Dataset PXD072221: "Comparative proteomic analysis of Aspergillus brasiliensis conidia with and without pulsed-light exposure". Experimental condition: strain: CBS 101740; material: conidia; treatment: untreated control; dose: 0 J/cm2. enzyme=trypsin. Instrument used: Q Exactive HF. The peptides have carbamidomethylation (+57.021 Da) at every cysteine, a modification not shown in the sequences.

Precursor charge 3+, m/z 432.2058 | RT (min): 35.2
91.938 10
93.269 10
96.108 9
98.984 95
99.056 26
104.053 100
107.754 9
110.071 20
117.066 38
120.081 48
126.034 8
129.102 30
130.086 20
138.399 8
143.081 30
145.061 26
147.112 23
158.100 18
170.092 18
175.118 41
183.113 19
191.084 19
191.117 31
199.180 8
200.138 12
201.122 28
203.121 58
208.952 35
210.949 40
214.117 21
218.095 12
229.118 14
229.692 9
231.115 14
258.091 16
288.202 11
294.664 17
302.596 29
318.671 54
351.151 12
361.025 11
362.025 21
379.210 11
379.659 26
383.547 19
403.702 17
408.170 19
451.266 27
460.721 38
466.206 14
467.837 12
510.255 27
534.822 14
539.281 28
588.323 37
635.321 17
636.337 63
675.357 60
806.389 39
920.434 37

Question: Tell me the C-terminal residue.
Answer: Arginine, symbol R.

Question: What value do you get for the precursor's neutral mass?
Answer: (m/z − 1.00728) × 3 = 1293.596 Da.

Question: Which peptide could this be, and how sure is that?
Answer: GSMVNMSHYLR (99%)

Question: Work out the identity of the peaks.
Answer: 104.053 [immonium M]; 110.071 [immonium H]; 117.066 [a2]; 145.061 [b2]; 175.118 [y1]; 258.091 [b3-18]; 288.202 [y2]; 294.664 [y4^2]; 403.702 [y6^2]; 451.266 [y3]; 460.721 [y7^2]; 510.255 [y8^2]; 588.323 [y4]; 675.357 [y5]; 806.389 [y6]; 920.434 [y7]

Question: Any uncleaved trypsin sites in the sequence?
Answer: The peptide contains none.

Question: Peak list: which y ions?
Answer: y1, y2, y3, y4, y5, y6, y7 and y8.

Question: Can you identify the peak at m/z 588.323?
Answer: The peak at m/z 588.323 comes from y4, that is, the last 4 residues (HYLR), charge 1+.